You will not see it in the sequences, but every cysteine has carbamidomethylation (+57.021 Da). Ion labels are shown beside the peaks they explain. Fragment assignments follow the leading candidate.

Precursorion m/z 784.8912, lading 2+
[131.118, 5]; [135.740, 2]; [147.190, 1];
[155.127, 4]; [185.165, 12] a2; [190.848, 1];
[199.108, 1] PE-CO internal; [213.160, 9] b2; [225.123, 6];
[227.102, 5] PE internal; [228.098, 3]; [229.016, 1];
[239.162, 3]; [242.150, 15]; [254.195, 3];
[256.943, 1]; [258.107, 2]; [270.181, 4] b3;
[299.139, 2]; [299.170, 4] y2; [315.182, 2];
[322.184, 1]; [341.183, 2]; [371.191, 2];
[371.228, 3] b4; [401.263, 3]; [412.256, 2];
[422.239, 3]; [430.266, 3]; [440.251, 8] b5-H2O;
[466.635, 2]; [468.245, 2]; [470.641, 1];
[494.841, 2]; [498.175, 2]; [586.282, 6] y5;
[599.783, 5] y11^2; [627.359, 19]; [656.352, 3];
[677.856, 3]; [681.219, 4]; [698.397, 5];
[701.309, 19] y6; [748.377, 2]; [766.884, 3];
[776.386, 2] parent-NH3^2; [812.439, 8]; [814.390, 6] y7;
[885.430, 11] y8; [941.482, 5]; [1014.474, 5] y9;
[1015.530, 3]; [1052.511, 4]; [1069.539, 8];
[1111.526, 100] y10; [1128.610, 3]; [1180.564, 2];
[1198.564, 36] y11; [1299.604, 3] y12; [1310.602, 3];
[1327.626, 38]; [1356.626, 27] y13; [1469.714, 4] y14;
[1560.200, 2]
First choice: VLGTSPEAIDSAENR(+10) (firm, 99%)
Modified residues: a heavy SILAC label on R15
Calculated mass: 1567.7717 Da
Intensity explained: 59%
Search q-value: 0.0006
Organism: Homo sapiens
Order not shown by the fragments: S11-E13, N14-R15

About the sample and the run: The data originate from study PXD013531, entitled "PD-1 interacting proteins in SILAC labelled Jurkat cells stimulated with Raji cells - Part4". In terms of species, the sample is from Homo sapiens. Protease for the digest: trypsin. Mass spectrometer: Orbitrap Fusion Lumos. The software merged each recognised isotope cluster into one peak at charge 1.